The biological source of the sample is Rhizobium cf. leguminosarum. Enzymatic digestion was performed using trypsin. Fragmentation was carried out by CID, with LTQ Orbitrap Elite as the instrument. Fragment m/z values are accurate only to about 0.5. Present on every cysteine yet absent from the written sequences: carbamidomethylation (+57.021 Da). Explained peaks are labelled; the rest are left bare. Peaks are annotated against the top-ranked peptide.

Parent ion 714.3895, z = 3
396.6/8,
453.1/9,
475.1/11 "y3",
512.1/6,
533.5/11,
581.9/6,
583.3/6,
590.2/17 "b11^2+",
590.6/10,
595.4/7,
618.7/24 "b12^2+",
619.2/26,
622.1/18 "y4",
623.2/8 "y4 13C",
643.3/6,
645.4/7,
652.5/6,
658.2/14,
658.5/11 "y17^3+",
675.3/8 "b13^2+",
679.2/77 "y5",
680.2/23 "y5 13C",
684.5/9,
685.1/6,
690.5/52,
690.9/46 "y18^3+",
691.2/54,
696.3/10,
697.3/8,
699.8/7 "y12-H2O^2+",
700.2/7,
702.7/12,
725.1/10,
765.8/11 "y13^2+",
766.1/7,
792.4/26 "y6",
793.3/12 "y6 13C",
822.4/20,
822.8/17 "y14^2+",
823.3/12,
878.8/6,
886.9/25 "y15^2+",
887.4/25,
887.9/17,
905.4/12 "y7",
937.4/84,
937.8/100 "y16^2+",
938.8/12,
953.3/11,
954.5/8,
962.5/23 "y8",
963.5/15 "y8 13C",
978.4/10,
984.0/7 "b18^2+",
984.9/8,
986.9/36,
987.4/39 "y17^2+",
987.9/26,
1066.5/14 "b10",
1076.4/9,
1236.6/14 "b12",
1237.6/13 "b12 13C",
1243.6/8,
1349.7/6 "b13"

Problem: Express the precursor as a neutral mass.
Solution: From (m/z − 1.00728) × 3 we get 2140.147 Da.

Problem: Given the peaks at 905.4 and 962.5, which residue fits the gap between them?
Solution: Gap 57.1: glycine (G), residue mass 57.0.

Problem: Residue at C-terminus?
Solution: Arginine, R.

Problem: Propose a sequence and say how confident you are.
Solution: APVTENLPMLLGLIGFYHR, almost certain

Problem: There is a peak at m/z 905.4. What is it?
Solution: It is y7 at m/z 905.4: the last 7 residues (LIGFYHR), charge 1+.

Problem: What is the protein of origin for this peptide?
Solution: Glucose-6-phosphate isomerase (pgi, A0A7K3VDP2, Rhizobium leguminosarum), residues 298 to 316 (other genes whose proteins hold it: 1).

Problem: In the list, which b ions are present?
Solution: b10, b11, b12, b13 and b18.

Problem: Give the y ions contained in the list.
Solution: y3, y4, y5, y6, y7, y8, y13, y14, y15, y16, y17 and y18.